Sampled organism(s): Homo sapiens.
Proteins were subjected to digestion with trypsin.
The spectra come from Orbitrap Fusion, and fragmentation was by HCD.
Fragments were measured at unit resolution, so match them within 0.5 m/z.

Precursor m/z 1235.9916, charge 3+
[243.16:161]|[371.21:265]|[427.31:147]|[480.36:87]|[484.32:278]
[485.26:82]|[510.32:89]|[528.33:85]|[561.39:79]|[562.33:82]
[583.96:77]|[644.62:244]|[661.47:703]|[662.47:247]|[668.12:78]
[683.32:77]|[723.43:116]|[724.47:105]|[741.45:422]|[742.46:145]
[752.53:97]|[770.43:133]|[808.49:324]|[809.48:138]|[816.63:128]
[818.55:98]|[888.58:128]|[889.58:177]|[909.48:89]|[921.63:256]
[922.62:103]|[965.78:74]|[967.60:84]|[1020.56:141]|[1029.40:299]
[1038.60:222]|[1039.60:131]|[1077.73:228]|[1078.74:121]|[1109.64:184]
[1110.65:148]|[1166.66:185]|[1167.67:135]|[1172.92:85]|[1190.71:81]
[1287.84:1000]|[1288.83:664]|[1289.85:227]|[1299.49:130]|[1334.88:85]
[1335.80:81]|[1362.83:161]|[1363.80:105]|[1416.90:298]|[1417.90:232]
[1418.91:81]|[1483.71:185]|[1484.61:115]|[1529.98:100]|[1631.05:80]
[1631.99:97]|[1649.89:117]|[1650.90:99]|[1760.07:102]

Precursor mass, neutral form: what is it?
3704.953 Da = 3 × (m/z − 1.00728).

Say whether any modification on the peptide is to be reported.
The answer is no.

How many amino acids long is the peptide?
Residue count: 35.

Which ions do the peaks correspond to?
{"y6+": 661.47, "y7+": 808.49, "y8+": 921.63, "y10+": 1077.73, "y11+": 1190.71, "y12+": 1287.84, "y12++": 644.62, "y13+": 1416.90, "y14+": 1529.98, "y15+": 1631.05, "y16+": 1760.07, "y19++": 1029.40, "y22++": 1172.92, "y25++": 1299.49, "y29++": 1483.71, "b2+": 243.16, "b3+": 371.21, "b4+": 484.32, "b6+": 741.45, "b8+": 967.60, "b10+": 1109.64, "b11+": 1166.66, "b11++": 583.96, "b13+": 1362.83, "b16+": 1649.89, "b6-H2O+": 723.43, "b19-NH3++": 965.78, "b9-H2O+ or y9+": 1020.56, "b9+ or b20++": 1038.60, "y26++ or b26-H2O++": 1334.88, "b4+ 13C": 485.26, "y6+ 13C": 662.47, "b6+ 13C": 742.46, "y7+ 13C": 809.48, "y8+ 13C": 922.62, "y10+ 13C": 1078.74, "b10+ 13C": 1110.65, "b11+ 13C": 1167.67, "y12+ 13C": 1288.83, "b13+ 13C": 1363.80, "y13+ 13C": 1417.90, "b16+ 13C": 1650.90}

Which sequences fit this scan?
NQQLKEPEAAGPVGTEPTVETLEPLGVLFPSTTKK, confident, 99%

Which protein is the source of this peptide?
DNA-directed RNA polymerase I subunit RPA34 (POLR1G, O15446), residues 218 to 252.